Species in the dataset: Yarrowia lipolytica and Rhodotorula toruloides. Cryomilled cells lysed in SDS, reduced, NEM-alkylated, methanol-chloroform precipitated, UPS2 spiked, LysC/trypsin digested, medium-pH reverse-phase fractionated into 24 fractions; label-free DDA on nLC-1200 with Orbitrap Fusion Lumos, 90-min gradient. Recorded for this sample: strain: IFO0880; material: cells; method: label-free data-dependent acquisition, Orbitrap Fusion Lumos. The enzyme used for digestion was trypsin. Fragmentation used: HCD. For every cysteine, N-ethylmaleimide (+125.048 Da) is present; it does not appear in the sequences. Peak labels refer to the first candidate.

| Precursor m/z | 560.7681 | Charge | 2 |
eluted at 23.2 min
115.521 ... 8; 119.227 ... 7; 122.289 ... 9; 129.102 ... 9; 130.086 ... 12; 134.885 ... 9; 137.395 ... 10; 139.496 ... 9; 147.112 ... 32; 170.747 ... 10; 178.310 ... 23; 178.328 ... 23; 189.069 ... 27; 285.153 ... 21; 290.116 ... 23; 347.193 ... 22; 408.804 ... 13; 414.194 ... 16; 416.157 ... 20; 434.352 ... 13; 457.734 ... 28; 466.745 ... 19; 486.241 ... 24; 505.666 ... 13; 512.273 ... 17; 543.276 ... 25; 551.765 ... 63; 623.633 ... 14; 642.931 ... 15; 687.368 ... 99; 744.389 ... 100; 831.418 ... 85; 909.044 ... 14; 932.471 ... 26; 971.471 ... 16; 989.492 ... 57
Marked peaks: y1 +K at 147.11; y7 at 687.37; y8 +G at 744.39; y9 +S at 831.42; y10 +T at 932.47; y10²⁺ at 466.75; y11 +G at 989.49; b2 +MG at 189.07; b3 +T at 290.12; y1-H2O at 129.10; y1-NH3 at 130.09; y10-H2O²⁺ at 457.73; y11-H2O at 971.47; y11-H2O²⁺ at 486.24; b5-H2O at 416.16; parent-H2O²⁺ at 551.77
Top candidate: MGTSGPASDAVK (99%)
Formula: C45H77N13O18S
Calculated monoisotopic mass: 1119.5230 Da
Cleavages seen: 6 of 11
Source protein: BY PROTMAP: gi|472581643|gb|EMS19371.1| zinc finger, PHD-type protein [Rhodosporidium toruloides NP11] (FGENESH: predicted gene_9.509, A0A0K3CKU7)
Protein positions: 436-447
Order not shown by the fragments: P6-V11